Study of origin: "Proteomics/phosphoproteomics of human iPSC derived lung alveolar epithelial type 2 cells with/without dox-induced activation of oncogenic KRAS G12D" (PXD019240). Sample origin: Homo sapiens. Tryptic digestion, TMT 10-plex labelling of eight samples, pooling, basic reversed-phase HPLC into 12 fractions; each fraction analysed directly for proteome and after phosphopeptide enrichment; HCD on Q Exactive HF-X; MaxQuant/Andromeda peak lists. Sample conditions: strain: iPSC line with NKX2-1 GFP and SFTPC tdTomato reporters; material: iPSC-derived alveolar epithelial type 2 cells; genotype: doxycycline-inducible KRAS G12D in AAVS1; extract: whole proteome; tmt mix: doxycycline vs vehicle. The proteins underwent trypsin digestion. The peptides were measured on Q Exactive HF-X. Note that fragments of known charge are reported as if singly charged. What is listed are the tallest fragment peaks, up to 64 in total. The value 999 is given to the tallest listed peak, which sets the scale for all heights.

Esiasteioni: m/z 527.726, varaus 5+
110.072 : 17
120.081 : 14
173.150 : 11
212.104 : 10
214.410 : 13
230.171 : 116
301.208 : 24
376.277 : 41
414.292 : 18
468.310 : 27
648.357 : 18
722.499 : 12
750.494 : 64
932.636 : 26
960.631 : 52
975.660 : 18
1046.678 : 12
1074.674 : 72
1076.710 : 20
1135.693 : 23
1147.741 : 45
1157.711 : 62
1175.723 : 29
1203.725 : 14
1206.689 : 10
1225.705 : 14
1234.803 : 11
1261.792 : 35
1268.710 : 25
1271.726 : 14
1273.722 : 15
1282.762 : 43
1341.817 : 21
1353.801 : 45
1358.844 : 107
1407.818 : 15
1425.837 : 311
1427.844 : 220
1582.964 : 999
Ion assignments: 376.28 (y1), 975.66 (y4), 1076.71 (y5), 1147.74 (y6), 1261.79 (y7), 1358.84 (y8), 750.49 (b2), 960.63 (b4), 1074.67 (b5), 1175.72 (b6), 1341.82 (y8-NH3), 1157.71 (b6-H2O), 722.50 (a2), 932.64 (a4), 1046.68 (a5), 230.17 (intact tag)
Assignment: (tmt)-YK(tmt)PLNTTPNATK(tmt)EIK(tmt)
Est. probability: 0.99
Mods: a TMT 6/10/11-plex tag on the N-terminus, a TMT 6/10/11-plex tag on K2, a TMT 6/10/11-plex tag on K12 and a TMT 6/10/11-plex tag on K15
Share of listed intensity explained: 28%
Protein's organism: Homo sapiens
Order not fixed by the main ion series: Y1-K2, P3-L4, K12-I14